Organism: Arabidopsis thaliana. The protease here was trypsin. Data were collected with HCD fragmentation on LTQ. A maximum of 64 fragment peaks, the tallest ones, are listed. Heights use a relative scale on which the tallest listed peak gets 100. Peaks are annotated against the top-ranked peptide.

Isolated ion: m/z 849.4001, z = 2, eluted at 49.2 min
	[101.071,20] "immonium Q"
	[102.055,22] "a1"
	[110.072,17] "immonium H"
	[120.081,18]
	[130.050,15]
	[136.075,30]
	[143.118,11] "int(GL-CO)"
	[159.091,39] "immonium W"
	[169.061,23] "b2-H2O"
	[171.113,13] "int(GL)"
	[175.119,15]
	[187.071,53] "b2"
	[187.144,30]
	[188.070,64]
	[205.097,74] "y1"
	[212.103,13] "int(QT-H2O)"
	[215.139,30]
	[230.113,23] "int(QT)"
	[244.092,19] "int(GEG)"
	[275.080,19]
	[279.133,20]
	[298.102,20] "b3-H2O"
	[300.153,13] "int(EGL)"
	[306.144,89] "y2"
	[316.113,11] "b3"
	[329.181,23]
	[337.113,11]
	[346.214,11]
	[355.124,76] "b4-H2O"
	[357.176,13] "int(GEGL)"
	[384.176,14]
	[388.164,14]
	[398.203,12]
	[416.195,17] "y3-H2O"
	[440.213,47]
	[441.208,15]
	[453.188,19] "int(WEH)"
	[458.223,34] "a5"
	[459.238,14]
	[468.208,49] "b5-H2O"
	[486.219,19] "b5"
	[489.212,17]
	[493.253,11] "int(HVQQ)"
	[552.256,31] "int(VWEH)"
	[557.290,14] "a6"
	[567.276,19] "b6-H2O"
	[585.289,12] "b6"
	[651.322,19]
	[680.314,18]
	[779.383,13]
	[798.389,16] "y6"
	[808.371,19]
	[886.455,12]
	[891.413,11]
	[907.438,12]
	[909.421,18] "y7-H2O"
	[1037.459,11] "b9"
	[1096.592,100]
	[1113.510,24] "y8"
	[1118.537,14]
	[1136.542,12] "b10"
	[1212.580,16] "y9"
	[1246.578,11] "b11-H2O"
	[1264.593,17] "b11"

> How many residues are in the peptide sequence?
Its length is 14 residues.

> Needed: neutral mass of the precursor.
Applying (m/z − 1.00728) × 2 yields 1696.786 Da.

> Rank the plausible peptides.
EGEGLVWEHVQQTW, 99%

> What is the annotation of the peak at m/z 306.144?
m/z 306.144 is assigned as y2, that is, the last 2 residues (TW), charge 1+.

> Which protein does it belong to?
Probable sucrose-phosphatase 2 (SPP2, Q9SJ66), residues 395 to 408 (not unique: other genes encoding it, 1).

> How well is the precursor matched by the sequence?
m/z (calc) = 849.3995; error = +0.7 ppm.

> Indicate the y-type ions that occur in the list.
y1, y2, y6, y8 and y9.